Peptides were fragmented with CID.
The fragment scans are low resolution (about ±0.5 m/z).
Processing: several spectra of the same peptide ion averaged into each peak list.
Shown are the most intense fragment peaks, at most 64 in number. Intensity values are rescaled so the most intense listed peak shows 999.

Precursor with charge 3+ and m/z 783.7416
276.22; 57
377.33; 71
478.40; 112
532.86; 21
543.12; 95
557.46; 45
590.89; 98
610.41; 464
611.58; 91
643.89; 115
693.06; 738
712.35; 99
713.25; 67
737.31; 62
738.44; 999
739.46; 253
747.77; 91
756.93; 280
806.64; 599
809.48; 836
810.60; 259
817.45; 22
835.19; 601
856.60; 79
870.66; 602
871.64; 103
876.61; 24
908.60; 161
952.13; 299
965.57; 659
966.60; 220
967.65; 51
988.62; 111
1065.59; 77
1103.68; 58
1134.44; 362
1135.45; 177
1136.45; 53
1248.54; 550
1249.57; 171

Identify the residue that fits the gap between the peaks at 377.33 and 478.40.
The step is 101.07; threonine (T) has residue mass 101.05 and matches it.

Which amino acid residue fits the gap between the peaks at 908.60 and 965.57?
The two peaks differ by 56.97; this matches glycine (G), residue mass 57.02.

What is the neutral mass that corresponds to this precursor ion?
With 1.00728 as the proton mass, (m/z − 1.00728) × 3 = 2348.203 Da.

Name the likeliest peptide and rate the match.
(+229.16)-FTFC(+57.02)YDALHGVAGAYAK(+229.16) (very strong, 99%)

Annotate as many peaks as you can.
738.44 = y5, 809.48 = y6, 693.06 = b9²⁺, 965.57 = y8, 870.66 = b14²⁺, 835.19 = b13²⁺, 806.64 = b12²⁺, 610.41 = y3, 1134.44 = b7, 952.13 = b15²⁺, 810.60 = y6 M+1, 739.46 = y5 M+1, 966.60 = y8 M+1, 1135.45 = b7 M+1, 908.60 = y7, 643.89 = y11²⁺, 478.40 = b2, 712.35 = b10-H2O²⁺, 611.58 = y3 M+1, 377.33 = b1

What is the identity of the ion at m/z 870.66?
At m/z 870.66 the ion is b14²⁺, which denotes the first 14 residues (FTFCYDALHGVAGA), charge 2+.

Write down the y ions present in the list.
y3, y5, y6, y7, y8 and y11.

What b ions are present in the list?
b1, b2, b7, b9, b12, b13, b14 and b15.

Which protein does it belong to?
Phosphoglucomutase, cytoplasmic 1 (P93804), residues 223 to 239 (shared; other genes: 1).